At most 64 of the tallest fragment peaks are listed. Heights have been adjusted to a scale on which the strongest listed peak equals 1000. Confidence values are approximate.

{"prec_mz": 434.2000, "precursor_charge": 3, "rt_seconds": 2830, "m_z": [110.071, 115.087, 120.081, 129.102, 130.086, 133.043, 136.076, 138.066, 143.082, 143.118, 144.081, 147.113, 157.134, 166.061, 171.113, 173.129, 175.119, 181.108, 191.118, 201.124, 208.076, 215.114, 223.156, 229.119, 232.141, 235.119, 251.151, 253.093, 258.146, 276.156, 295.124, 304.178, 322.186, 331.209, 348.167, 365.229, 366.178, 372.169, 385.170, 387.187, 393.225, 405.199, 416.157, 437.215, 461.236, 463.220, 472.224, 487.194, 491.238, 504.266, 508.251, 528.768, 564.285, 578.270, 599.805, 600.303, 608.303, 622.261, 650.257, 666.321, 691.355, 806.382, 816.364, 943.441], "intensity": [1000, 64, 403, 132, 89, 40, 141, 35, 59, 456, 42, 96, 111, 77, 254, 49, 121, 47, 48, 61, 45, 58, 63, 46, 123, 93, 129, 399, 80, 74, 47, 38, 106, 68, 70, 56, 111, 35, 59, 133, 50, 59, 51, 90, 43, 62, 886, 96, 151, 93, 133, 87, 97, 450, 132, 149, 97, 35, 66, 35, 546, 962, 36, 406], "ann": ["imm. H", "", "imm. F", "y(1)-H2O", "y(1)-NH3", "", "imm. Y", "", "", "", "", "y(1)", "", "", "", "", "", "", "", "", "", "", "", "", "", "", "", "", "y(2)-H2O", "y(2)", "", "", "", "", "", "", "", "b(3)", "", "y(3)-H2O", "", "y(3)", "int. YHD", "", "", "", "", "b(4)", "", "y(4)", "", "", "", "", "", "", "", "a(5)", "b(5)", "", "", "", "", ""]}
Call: AYHDYFVEEK
Probability: 0.99
Explained intensity: 26%; Backbone bonds with an ion: 7 of 9; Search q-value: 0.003; Measured neutral mass: 1299.578 Da; Residues whose order the peaks leave open: A1-H3
Probable co-eluting peptide: VAAIHDISC(cam)VGR, charge 3, m/z 433.23; its peaks: b(2) 171.113, y(1) 175.119, y(2) 232.141, y(3) 331.209, y(4) 491.238, y(5) 578.270, y(6) 691.355, y(7) 806.382, y(8) 943.441

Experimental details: The digesting enzyme was trypsin. Instrument and fragmentation method: Orbitrap Exploris 480, HCD.